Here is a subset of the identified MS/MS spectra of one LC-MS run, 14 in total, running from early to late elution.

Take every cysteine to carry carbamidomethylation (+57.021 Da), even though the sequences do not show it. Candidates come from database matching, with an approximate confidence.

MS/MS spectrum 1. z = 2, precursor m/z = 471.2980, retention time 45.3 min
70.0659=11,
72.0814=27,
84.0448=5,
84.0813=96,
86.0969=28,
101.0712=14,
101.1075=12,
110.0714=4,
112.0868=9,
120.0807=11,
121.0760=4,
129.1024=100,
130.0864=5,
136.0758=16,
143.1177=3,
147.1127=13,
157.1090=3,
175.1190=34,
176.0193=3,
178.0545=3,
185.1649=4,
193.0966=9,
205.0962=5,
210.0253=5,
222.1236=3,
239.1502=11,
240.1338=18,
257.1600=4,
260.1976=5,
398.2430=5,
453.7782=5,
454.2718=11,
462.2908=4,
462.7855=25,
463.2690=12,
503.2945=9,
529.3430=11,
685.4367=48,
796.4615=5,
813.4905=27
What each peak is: 84.0813: imm K-NH3, 685.4367: y6, 175.1190: y1, 86.0969: imm L/I, 813.4905: y7, 72.0814: imm V, 462.7855: precursor-NH3^2, 240.1338: b2-NH3, 101.0712: imm Q, 101.1075: a1, 529.3430: y4, 239.1502: b2-H2O, 112.0868: imm R-NH3, 796.4615: y7-NH3, 84.0448: imm Q-NH3, 462.2908: precursor-H2O^2, 257.1600: b2, 157.1090: y1-H2O
Match: KQGVQIIR (98%)

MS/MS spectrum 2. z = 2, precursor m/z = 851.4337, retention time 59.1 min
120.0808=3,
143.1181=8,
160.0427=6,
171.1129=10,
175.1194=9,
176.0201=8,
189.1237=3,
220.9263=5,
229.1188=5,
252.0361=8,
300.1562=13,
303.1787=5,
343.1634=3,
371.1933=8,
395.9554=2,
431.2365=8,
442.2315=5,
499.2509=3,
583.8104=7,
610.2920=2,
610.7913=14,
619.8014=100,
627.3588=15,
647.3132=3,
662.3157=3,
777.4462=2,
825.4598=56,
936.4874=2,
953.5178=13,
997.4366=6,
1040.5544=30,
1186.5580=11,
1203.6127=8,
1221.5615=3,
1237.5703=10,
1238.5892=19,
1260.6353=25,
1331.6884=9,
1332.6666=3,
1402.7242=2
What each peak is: 825.4598: y7, 1040.5544: y9, 1260.6353: y11, 627.3588: y5, 300.1562: b3, 953.5178: y8, 171.1129: b2, 175.1194: y1, 1203.6127: y10, 431.2365: y3, 371.1933: b4, 143.1181: a2, 442.2315: b5, 303.1787: y2, 229.1188: int. VE, 499.2509: b6, 662.3157: b7, 936.4874: y8-NH3, 1402.7242: y13
Match: AVEAAGYSQPTPVQQR (99%)

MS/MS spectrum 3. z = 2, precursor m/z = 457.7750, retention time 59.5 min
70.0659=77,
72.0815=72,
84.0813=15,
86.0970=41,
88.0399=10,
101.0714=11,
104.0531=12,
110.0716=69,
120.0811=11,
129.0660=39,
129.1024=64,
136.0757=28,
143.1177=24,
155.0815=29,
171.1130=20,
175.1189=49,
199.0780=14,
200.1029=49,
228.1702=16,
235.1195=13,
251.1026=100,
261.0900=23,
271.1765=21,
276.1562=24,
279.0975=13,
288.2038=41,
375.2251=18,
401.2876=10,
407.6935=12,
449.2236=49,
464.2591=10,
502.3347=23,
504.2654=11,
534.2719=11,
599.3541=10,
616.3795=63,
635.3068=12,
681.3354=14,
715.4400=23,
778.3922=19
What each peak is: 72.0815: imm V, 616.3795: y5, 175.1189: y1, 200.1029: b3, 86.0970: imm L/I, 288.2038: y2, 129.0660: b2, 715.4400: y6, 502.3347: y4, 271.1765: y2-NH3, 101.0714: a2, 599.3541: y5-NH3, 401.2876: y3
Match: AGAVNTLIR (99%)

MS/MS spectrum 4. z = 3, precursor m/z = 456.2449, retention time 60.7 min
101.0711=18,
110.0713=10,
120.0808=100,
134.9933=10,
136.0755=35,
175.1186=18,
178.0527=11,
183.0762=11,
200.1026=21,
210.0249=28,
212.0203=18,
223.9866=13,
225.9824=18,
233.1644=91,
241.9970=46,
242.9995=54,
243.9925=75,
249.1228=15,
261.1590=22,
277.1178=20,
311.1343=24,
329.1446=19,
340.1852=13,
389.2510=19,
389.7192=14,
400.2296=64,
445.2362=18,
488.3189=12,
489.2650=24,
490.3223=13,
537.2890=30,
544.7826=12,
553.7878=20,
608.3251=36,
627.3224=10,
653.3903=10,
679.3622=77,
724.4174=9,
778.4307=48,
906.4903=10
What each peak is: 120.0808: imm F, 233.1644: a2, 679.3622: y6, 400.2296: y3, 778.4307: y7, 608.3251: y5, 537.2890: y4, 489.2650: y9^2, 311.1343: int. EAQ-H2O, 261.1590: b2, 200.1026: int. AQ, 553.7878: y10^2, 277.1178: int. FE, 329.1446: int. EAQ, 175.1186: y1, 445.2362: y8-NH3^2, 101.0711: imm Q, 249.1228: int. FE-CO, 389.7192: y7^2, 340.1852: y6^2, 544.7826: y10-H2O^2, 906.4903: y8, 627.3224: y11^2, 110.0713: imm H
Match: LFEAQVAAHPQR (99%)

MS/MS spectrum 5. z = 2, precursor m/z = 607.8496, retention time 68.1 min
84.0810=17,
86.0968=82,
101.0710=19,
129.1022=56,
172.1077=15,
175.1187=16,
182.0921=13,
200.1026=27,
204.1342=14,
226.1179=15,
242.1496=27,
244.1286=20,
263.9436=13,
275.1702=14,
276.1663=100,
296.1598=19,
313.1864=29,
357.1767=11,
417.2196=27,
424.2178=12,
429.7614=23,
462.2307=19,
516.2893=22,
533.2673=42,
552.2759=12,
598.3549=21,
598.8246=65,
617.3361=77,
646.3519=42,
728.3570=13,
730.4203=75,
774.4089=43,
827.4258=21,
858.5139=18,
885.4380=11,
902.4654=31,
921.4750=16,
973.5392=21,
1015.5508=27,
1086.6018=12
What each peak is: 86.0968: imm L/I, 617.3361: y7, 730.4203: y8, 242.1496: b3, 417.2196: y5, 429.7614: y9^2, 516.2893: y6, 598.3549: b6, 973.5392: y10, 101.0710: a2, 858.5139: y9, 84.0810: imm K-NH3, 175.1187: y1, 357.1767: b4
Match: GALDKLTVGGGAR (90%)

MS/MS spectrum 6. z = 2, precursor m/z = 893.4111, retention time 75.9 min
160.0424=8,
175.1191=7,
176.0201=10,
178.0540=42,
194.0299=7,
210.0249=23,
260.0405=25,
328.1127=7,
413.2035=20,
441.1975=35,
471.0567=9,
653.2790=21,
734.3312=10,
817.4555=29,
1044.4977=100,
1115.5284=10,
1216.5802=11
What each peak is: 1044.4977: y10, 441.1975: b4, 653.2790: b6-H2O, 413.2035: a4, 1216.5802: y12, 1115.5284: y11, 734.3312: y7, 328.1127: b3
Match: (pyro)-QSEIETAPNVGNEESAK (90%)

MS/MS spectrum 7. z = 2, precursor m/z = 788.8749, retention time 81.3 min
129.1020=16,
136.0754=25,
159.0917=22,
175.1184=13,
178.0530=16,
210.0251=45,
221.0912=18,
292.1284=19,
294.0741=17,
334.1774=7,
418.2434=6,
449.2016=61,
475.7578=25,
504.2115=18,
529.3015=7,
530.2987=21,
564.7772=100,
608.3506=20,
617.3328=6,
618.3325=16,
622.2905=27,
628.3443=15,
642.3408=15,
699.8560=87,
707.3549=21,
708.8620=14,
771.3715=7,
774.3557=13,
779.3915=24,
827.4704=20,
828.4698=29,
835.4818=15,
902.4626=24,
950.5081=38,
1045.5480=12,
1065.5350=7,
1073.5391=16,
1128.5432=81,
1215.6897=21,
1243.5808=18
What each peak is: 564.7772: y9^2, 699.8560: b12^2, 1128.5432: y9, 449.2016: b4, 622.2905: y10^2, 136.0754: imm Y, 902.4626: y7, 707.3549: y12^2, 1243.5808: y10, 221.0912: b2, 504.2115: y4, 294.0741: y2, 1073.5391: b9, 642.3408: b11^2, 774.3557: y6, 1045.5480: a9, 334.1774: b3
Match: YGIDPEKRNPLDC (99%)

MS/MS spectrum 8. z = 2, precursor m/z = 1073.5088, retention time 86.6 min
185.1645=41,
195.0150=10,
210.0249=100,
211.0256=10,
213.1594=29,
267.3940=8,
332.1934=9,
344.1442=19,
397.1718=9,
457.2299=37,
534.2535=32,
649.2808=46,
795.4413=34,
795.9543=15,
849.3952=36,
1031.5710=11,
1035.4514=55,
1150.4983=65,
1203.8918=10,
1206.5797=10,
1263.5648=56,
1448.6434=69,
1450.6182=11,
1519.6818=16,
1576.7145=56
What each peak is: 1448.6434: y14, 1150.4983: y11, 1576.7145: y16, 1263.5648: y12, 1035.4514: y10, 649.2808: y6, 185.1645: a2, 457.2299: b4, 849.3952: y8, 534.2535: y5, 213.1594: b2, 344.1442: int. VED, 1519.6818: y15, 332.1934: y3
Match: IVEDLGAGQLDGETVDSDQGK (99%)

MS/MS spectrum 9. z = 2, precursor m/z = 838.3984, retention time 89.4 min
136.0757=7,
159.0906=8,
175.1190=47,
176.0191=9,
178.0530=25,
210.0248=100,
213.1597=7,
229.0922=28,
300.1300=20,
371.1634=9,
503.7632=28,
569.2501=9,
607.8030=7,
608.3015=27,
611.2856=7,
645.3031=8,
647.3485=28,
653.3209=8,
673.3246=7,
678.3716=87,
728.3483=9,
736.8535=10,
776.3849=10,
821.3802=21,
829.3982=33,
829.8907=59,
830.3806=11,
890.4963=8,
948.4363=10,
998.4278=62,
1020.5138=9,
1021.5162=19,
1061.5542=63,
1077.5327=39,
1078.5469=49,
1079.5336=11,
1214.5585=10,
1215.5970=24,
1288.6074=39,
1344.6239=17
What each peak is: 678.3716: y5, 998.4278: b10, 829.8907: precursor-NH3^2, 175.1190: y1, 1288.6074: y11-NH3, 829.3982: precursor-H2O^2, 503.7632: y8^2, 229.0922: b2, 300.1300: b3, 371.1634: b4, 159.0906: imm W, 653.3209: y11^2
Match: NNAAPSDRGDWIGFR (90%)

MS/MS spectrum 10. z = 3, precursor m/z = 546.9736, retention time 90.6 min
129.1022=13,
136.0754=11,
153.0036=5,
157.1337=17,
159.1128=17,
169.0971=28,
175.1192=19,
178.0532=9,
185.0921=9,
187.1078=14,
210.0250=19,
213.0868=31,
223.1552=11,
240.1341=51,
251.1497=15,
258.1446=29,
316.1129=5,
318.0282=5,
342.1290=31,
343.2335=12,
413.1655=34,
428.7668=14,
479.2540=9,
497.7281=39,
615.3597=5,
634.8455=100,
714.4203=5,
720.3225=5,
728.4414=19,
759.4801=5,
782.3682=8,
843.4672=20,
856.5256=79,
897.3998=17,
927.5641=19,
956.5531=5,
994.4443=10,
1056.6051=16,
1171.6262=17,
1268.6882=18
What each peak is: 634.8455: y11^2, 856.5256: y7, 240.1341: b3-H2O, 413.1655: int. PDEA, 342.1290: int. PDE, 213.0868: int. PD, 258.1446: b3, 169.0971: b2-H2O, 927.5641: y8, 1268.6882: y11, 1171.6262: y10, 159.1128: a2, 1056.6051: y9, 187.1078: b2, 428.7668: y7^2, 129.1022: y1-H2O, 185.0921: int. PD-CO, 759.4801: y6, 316.1129: int. DEA
Match: VSAIPDEAPTELLRK (99%)

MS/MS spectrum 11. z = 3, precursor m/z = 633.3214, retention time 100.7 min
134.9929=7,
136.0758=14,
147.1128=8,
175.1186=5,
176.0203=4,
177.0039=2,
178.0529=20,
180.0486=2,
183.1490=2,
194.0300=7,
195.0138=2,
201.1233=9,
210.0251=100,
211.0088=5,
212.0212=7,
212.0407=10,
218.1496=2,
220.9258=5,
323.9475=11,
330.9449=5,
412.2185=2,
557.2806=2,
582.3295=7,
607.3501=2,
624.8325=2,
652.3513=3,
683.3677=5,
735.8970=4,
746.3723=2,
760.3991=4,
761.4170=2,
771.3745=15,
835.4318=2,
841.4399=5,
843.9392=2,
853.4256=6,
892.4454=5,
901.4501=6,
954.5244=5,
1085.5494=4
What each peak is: 771.3745: y13^2, 201.1233: a2, 147.1128: y1, 954.5244: y8, 841.4399: y7, 557.2806: y14^3, 412.2185: y7-H2O^2
Match: DIKPNNMMLDHESIIK (90%)

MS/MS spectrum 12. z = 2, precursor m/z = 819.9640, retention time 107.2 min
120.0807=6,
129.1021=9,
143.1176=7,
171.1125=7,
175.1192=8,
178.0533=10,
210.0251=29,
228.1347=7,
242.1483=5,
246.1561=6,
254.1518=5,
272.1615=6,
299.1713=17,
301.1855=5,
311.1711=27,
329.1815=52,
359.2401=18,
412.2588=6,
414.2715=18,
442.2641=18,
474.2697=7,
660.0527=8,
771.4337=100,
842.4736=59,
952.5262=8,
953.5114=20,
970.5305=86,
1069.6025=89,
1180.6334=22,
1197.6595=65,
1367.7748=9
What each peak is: 771.4337: y7, 1069.6025: y10, 970.5305: y9, 1197.6595: y11, 842.4736: y8, 329.1815: b4, 311.1711: b4-H2O, 1180.6334: y11-NH3, 953.5114: y9-NH3, 359.2401: y3, 442.2641: b5, 414.2715: a5, 299.1713: int. GIQ, 1367.7748: y13, 175.1192: y1, 952.5262: y9-H2O, 171.1125: int. LG, 474.2697: y4, 143.1176: int. LG-CO, 228.1347: int. QV, 272.1615: b3, 246.1561: y2, 412.2588: int. LGIQ, 242.1483: int. IQ, 301.1855: a4, 254.1518: b3-H2O
Match: SALGIQVQAPSIDIAR (99%)

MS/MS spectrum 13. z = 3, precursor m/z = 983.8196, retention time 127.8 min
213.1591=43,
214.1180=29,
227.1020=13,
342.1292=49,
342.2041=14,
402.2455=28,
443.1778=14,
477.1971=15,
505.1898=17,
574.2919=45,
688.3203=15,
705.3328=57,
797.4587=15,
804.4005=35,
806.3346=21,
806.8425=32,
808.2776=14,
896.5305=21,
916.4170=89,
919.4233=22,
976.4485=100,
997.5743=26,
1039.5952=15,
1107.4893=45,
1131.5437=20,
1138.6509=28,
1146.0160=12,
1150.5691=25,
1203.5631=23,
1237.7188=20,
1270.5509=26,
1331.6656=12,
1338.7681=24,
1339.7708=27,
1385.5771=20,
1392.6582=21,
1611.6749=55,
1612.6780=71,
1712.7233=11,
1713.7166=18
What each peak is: 976.4485: y9, 1612.6780: y14 isotope, 705.3328: y6, 1611.6749: y14, 342.1292: int. PED, 574.2919: y5, 1107.4893: y10, 213.1591: b2, 804.4005: y7, 806.8425: y14^2 isotope, 402.2455: y3, 1138.6509: b10, 1339.7708: b12 isotope, 1270.5509: y11, 1338.7681: b12, 919.4233: y8, 806.3346: y14^2, 1385.5771: y12, 1237.7188: b11, 1713.7166: y15 isotope, 505.1898: int. PEDY, 443.1778: int. TPED, 342.2041: b3, 227.1020: int. EP, 1712.7233: y15
Match: VLEPIMKVEVVTPEDYMGDVMGDLNR (99%)

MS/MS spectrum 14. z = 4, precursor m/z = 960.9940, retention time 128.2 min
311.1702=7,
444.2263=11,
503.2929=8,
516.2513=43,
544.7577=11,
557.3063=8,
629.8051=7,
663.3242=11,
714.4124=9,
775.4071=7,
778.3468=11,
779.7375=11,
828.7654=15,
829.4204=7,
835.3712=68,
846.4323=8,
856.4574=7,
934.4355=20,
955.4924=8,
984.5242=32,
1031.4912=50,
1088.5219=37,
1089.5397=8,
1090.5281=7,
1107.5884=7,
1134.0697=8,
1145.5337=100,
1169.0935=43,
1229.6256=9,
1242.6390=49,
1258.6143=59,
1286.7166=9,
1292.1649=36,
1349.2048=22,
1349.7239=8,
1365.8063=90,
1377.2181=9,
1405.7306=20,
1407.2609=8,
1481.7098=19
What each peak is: 1145.5337: y12, 835.3712: y8, 1258.6143: y13, 1031.4912: y10, 1242.6390: b22^2, 1169.0935: b21^2, 516.2513: y10^2, 1088.5219: y11, 1292.1649: b23^2, 984.5242: b17^2, 934.4355: y9, 1405.7306: b26^2, 828.7654: b22^3, 778.3468: y7, 663.3242: y6, 544.7577: y11^2, 779.7375: b21^3, 1377.2181: b25^2, 503.2929: y5, 629.8051: y13^2, 311.1702: int. GGPV, 829.4204: y17-H2O^2
Match: (pyro)-QVLPAELLHKDTQFHINPTGNFVIGGPVGDCGLTGR (90%)

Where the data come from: Organism(s): Pseudomonas aeruginosa PAO1. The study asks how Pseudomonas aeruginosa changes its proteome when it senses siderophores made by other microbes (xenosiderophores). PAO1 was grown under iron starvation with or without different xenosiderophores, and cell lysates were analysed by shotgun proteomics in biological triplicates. Conditions of this sample: strain: PAO1; material: cell lysate; medium: iron-starvation medium. Enzymatic digestion was performed using trypsin. Measured on Q Exactive.